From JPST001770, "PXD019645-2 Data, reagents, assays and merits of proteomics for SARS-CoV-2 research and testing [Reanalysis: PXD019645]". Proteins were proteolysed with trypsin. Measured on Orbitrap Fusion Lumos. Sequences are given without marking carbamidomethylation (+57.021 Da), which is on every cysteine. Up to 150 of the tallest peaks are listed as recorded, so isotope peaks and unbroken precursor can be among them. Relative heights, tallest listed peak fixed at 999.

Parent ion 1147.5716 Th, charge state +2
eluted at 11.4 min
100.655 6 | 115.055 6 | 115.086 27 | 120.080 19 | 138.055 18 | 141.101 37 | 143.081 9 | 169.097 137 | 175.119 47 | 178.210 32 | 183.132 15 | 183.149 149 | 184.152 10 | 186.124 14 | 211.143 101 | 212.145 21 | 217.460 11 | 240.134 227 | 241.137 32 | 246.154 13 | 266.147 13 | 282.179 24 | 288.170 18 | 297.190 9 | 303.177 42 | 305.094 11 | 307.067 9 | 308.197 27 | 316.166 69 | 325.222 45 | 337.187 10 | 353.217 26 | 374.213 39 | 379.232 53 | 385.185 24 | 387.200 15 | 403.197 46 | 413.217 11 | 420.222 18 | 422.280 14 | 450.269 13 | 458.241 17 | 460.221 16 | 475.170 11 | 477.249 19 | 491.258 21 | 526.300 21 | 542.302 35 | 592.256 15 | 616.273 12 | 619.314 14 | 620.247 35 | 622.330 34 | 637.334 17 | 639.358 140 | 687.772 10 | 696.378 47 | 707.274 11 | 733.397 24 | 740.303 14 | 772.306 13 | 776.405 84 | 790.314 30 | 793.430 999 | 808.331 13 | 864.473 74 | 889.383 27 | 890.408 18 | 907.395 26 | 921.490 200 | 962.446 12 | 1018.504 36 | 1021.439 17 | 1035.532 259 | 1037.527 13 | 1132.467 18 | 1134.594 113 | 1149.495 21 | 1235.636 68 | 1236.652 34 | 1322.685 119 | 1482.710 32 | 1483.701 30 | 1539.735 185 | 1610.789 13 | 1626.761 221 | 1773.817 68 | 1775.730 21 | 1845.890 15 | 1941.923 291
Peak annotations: 115.086 is a2; 120.080 is imm. F; 141.101 is int AP-CO; 143.081 is b2; 169.097 is int AP; 175.119 is y1; 183.149 is int PL-CO; 184.152 is int PL-CO iso1; 211.143 is int PL; 212.145 is int PL iso1; 240.134 is b3; 241.137 is b3 iso1; 246.154 is y2; 266.147 is int PPA; 282.179 is int APL; 303.177 is y3; 308.197 is int PLP; 316.166 is int PAF; 325.222 is a4; 337.187 is int PPAA; 353.217 is b4; 374.213 is y4; 379.232 is int APLP; 403.197 is int PAFS; 420.222 is int PGPPA; 450.269 is b5; 460.221 is int PAFSG; 491.258 is int PGPPAA; 526.300 is int PLPAF; 542.302 is y6; 620.247 is int PAFSGC; 622.330 is y7-NH3; 639.358 is y7; 696.378 is y8; 776.405 is y9-NH3; 793.430 is y9; 864.473 is y10; 921.490 is y11; 1018.504 is y12-NH3; 1035.532 is y12; 1134.594 is y13; 1235.636 is y14; 1322.685 is y15; 1482.710 is y16; 1483.701 is y16 iso1; 1539.735 is y17; 1626.761 is y18; 1773.817 is y19; 1941.923 is y21
Sequence: AAPLPAFSGCSTVNGAPGPPAAGAR [confident]
Mods: only the fixed ones
Molecular formula: C99H156N30O31S
Calculated mass: 2293.1273 Da
Share of listed intensity explained: 87%
Bond coverage: 22 of 24
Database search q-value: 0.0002